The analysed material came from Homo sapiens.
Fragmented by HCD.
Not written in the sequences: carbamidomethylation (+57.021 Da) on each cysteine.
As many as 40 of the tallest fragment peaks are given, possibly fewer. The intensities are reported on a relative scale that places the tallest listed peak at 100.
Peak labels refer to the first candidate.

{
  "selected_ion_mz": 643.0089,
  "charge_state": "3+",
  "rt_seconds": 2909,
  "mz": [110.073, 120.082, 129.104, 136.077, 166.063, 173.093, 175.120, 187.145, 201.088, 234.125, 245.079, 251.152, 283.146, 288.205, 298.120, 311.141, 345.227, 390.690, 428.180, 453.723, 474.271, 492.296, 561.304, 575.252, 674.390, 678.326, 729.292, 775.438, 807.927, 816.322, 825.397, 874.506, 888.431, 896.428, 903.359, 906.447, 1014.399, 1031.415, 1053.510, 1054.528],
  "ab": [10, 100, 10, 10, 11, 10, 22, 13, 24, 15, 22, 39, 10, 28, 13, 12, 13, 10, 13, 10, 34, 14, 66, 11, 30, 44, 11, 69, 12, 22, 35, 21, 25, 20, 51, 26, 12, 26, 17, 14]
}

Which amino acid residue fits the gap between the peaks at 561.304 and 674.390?
The spacing of 113.086 matches leucine or isoleucine (L/I), whose residue mass is 113.084.

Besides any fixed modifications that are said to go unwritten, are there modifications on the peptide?
Yes. To be listed: oxidation on M3.

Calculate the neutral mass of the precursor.
1926.005 Da, i.e. (m/z − 1.00728) × 3.

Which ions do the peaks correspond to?
120.082 imm F, 175.120 y1+, 288.205 y2+, 453.723 b8++, 474.271 y4+, 561.304 y5+, 674.390 y6+, 775.438 y7+, 874.506 y8+, 888.431 b8-H2O+, 906.447 b8+, 1053.510 b9+

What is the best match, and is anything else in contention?
KNM[+15.9949]NSTLTFVTLSGELR [0.99]

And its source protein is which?
Phenazine biosynthesis-like domain-containing protein (PBLD, P30039), residues 95 to 111.

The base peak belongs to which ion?
The peak at m/z 120.082 belongs to imm F, i.e. the immonium ion of phenylalanine.